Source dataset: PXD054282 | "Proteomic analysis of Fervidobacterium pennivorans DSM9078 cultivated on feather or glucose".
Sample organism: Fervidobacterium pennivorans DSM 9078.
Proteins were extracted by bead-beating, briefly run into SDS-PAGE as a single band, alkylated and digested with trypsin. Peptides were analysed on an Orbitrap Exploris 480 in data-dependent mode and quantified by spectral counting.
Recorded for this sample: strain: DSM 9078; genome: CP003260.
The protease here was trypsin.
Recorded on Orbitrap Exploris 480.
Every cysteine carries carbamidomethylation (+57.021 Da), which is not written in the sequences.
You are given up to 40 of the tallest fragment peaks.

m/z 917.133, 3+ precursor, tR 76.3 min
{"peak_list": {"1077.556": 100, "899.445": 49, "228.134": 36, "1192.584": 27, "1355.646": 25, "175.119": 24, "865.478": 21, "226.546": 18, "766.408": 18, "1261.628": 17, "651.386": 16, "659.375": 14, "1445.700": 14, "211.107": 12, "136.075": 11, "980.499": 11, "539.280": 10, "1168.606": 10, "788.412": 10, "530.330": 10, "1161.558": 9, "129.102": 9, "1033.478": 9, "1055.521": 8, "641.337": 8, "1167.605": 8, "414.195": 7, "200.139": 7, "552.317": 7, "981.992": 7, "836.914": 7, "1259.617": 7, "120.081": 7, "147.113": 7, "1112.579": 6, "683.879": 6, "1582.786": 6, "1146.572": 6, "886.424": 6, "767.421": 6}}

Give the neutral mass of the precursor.
A neutral mass of 2748.377 Da follows from (m/z − 1.00728) × 3.

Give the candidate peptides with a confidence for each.
VQGEILFHDKNIYDPDVDVYTLR, 99%

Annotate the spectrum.
m/z 175.119: y1
m/z 552.317: y4
m/z 651.386: y5
m/z 766.408: y6
m/z 865.478: y7
m/z 980.499: y8
m/z 1077.556: y9
m/z 539.280: y9^2+
m/z 1192.584: y10
m/z 1355.646: y11
m/z 1582.786: y13
m/z 981.992: y16^2+
m/z 1055.521: y17^2+
m/z 1168.606: y19^2+
m/z 1261.628: y21^2+
m/z 228.134: b2
m/z 414.195: b4
m/z 1167.605: b10
m/z 641.337: b11^2+
m/z 836.914: b14^2+
m/z 211.107: b2-NH3
m/z 200.139: a2
m/z 120.081: imm(F)
m/z 136.075: imm(Y)

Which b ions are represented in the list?
b2, b4, b10, b11 and b14.

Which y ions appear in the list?
y1, y4, y5, y6, y7, y8, y9, y10, y11, y13, y16, y17, y19 and y21.

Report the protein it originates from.
Phosphate ABC transporter ATP-binding protein, PhoT family (Ferpe_1797, H9UEA7), residues 63 to 85.